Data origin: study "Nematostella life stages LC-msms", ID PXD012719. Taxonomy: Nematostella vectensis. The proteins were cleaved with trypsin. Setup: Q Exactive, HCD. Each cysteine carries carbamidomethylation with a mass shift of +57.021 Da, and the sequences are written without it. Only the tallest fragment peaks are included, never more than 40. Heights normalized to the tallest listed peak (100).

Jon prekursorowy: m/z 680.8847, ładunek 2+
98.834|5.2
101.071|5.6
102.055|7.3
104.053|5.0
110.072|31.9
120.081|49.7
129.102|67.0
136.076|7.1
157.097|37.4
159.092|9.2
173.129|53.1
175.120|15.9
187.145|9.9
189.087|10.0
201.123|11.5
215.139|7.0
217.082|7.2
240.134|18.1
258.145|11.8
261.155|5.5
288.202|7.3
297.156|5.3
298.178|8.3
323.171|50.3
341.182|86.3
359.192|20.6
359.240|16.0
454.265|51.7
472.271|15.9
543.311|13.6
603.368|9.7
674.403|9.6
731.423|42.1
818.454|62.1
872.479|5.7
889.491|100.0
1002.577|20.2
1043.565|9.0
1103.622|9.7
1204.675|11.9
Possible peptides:
- (carb)-ITTLASGAMIALR	90%
Mods: carbamylation on the N-terminus
Formula: C58H105N17O18S
Theoretical neutral mass: 1359.7544 Da
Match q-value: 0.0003
Protein: Uncharacterized protein (NEMVEDRAFT_v1g216814, A7SSK6)
Assigned peaks: 104.053 (imm M), 129.102 (a_1), 157.097 (b_1), 175.120 (y_1), 187.145 (internal TL-CO), 215.139 (internal TL), 240.134 (b_2-H2O), 258.145 (b_2), 288.202 (y_2), 341.182 (b_3-H2O), 359.192 (b_3), 359.240 (y_3), 454.265 (b_4-H2O), 472.271 (b_4), 543.311 (b_5), 603.368 (y_5), 674.403 (y_6), 731.423 (y_7), 818.454 (y_8), 889.491 (y_9), 1002.577 (y_10), 1103.622 (y_11), 1204.675 (y_12)